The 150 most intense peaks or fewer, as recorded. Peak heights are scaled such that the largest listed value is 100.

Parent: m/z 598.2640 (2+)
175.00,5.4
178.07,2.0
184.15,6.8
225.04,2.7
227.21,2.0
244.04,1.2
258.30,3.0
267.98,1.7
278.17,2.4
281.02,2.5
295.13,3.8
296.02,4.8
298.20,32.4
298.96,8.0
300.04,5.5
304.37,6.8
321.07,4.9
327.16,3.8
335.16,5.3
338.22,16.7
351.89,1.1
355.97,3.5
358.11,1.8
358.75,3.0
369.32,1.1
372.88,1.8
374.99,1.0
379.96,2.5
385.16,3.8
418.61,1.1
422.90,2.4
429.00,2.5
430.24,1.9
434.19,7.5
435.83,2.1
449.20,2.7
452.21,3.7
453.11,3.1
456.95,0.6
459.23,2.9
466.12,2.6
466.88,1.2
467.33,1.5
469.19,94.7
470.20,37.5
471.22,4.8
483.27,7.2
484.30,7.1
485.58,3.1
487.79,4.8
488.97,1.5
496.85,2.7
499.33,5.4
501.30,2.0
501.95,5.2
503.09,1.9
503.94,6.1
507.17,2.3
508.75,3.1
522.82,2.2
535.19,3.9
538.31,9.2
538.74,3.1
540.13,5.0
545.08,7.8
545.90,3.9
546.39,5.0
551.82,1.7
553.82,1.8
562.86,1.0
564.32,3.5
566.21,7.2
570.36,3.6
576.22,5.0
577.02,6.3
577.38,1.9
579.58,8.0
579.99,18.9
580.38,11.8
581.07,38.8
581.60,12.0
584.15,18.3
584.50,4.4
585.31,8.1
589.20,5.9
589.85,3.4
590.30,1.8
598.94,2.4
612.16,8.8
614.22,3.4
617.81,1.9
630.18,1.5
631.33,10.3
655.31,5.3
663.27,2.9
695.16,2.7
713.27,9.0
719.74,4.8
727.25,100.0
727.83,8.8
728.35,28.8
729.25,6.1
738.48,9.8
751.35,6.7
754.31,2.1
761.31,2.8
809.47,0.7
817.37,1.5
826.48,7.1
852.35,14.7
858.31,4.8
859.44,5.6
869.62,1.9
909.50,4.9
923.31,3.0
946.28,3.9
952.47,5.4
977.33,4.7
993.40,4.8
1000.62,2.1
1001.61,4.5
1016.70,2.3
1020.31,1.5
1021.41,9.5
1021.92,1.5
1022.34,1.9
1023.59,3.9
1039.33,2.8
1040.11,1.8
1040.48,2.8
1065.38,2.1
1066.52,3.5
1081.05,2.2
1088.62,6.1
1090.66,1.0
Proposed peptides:
#1 YYREN[Deamidated]MYR | 0.99
Formula: C53H74N14O16S; Theoretical neutral mass: 1194.5128 Da; Precursor error: +0.5 ppm; Explained intensity: 37%; Bond coverage: 6 of 7; Observed mass: 1194.513 Da
Peak identities:
y1	175.00
y2	338.22
y3	469.19
y4	584.15
y5	713.27
b2	327.16
b3	483.27
b4	612.16
b5	727.25
b6	858.31
b7	1021.41
y3-NH3	452.21
y6-NH3	852.35
b3-NH3	466.12
y3 iso1	470.20

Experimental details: Sample from Mus musculus. Transcardiac formaldehyde perfusion crosslinking, bead-beating homogenization, D18 Fab immunoprecipitation, acidic elution, TCEP reduction, 4-vinylpyridine alkylation, trypsin digestion; 4 h nanoLC C18 gradient on Orbitrap Fusion, CID MS2, label-free spectral counting. The sample: material: brain; genotype: wild type; treatment: formaldehyde perfusion crosslinking; extract: PrP co-immunoprecipitate (D18 antibody). Digested with trypsin. Fragmentation by CID; spectra measured on Orbitrap Fusion ETD. Fragment m/z values are accurate only to about 0.5.